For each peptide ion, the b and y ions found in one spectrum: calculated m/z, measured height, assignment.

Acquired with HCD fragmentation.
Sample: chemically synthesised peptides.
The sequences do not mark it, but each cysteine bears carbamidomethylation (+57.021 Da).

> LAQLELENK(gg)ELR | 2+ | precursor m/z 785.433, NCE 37
m/z:175.119, int:290, id:y(1); m/z:185.128, int:260, id:b(2); m/z:288.203, int:250, id:y(2); m/z:313.187, int:509, id:b(3); m/z:417.246, int:110, id:y(3); m/z:426.271, int:60, id:b(4); m/z:508.280, int:20, id:y(7)++; m/z:555.314, int:40, id:b(5)
m/z:659.383, int:160, id:y(4); m/z:773.426, int:460, id:y(5); m/z:902.469, int:629, id:y(6); m/z:1015.553, int:939, id:y(7); m/z:1144.596, int:999, id:y(8); m/z:1257.680, int:729, id:y(9); m/z:1385.738, int:90, id:y(10); m/z:1456.775, int:30, id:y(11)

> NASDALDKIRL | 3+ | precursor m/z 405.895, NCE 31
m/z:132.102, int:889, id:y(1); m/z:186.087, int:160, id:b(2); m/z:265.195, int:240, id:y(4)++; m/z:288.203, int:380, id:y(2); m/z:322.708, int:649, id:y(5)++; m/z:379.250, int:729, id:y(6)++; m/z:401.287, int:769, id:y(3); m/z:414.769, int:939, id:y(7)++
m/z:472.282, int:689, id:y(8)++; m/z:515.798, int:999, id:y(9)++; m/z:529.382, int:579, id:y(4); m/z:551.317, int:390, id:y(10)++; m/z:644.409, int:949, id:y(5); m/z:757.493, int:330, id:y(6); m/z:828.530, int:190, id:y(7); m/z:943.557, int:110, id:y(8)

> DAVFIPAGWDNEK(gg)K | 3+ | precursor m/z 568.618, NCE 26
m/z:147.113, int:20, id:y(1); m/z:187.071, int:180, id:b(2); m/z:286.140, int:110, id:b(3); m/z:389.251, int:20, id:y(2); m/z:433.208, int:60, id:b(4); m/z:467.225, int:10, id:y(6)++; m/z:495.736, int:10, id:y(7)++; m/z:518.293, int:10, id:y(3)
m/z:531.254, int:10, id:y(8)++; m/z:546.292, int:30, id:b(5); m/z:579.781, int:999, id:y(9)++; m/z:632.336, int:30, id:y(4); m/z:636.323, int:180, id:y(10)++; m/z:709.857, int:90, id:y(11)++; m/z:747.363, int:40, id:y(5); m/z:759.391, int:30, id:y(12)++
m/z:933.442, int:20, id:y(6); m/z:990.464, int:40, id:y(7); m/z:1061.501, int:20, id:y(8); m/z:1158.554, int:140, id:y(9)